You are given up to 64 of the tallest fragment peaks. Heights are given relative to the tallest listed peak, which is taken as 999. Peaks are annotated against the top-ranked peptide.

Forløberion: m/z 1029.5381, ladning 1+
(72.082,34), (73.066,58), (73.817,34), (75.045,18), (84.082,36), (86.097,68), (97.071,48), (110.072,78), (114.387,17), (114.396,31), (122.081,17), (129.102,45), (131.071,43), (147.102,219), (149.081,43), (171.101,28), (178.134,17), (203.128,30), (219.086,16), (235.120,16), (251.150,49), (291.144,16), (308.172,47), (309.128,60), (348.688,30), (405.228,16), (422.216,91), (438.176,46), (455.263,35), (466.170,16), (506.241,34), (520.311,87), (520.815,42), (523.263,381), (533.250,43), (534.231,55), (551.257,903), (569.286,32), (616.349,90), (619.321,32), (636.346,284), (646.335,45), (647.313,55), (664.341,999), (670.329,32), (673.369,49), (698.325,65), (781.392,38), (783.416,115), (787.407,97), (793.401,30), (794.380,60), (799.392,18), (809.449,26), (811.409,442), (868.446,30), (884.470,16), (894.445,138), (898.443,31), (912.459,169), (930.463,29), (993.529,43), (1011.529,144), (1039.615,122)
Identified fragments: y5 = 616.35 | y6 +G = 673.37 | y7 +N = 787.41 | b5 = 551.26 | b6 +I = 664.34 | b7 +F = 811.41 | b8 +T = 912.46 | y8-H2O = 898.44 | b5-H2O = 533.25 | b5-NH3 = 534.23 | b6-H2O = 646.34 | b6-NH3 = 647.31 | b7-H2O = 793.40 | b7-NH3 = 794.38 | b8-H2O = 894.45 | a5 = 523.26 | a6 = 636.35 | a7 = 783.42 | parent-H2O = 1011.53 | internal-HI = 251.15 | internal-GHI = 308.17 | internal-NGH = 309.13 | internal-NGHI = 422.22 | internal-ENGH = 438.18 | imm V = 72.08 | imm L/I = 86.10 | imm H = 110.07
Assignment: IENGHIFTV
Certainty: 99%
Close rivals: nothing close
Modified residues: none
Monoisotopic mass: 1028.5291 Da
Precursor mass error: +1.7 ppm
From protein: Cullin-3 (CUL3, Q13618)
Location: 653-661
Measured neutral mass: 1028.531 Da

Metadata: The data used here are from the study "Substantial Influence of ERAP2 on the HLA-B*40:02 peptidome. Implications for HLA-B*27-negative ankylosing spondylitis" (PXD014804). The sample derives from Homo sapiens. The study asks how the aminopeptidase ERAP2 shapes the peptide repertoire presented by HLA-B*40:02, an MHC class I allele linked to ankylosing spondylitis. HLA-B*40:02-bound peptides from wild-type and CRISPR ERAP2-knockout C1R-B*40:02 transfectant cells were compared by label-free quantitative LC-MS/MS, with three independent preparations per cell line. Recorded for this sample: strain: HMy2.C1R transfected with HLA-B*40:02; material: B lymphoblastoid cells; extract: HLA class I-bound peptides (W6/32 immunoaffinity, acid elution). Keep in mind that nobody digested this sample with a protease before measuring it. How were the spectra acquired? On Q Exactive, using HCD.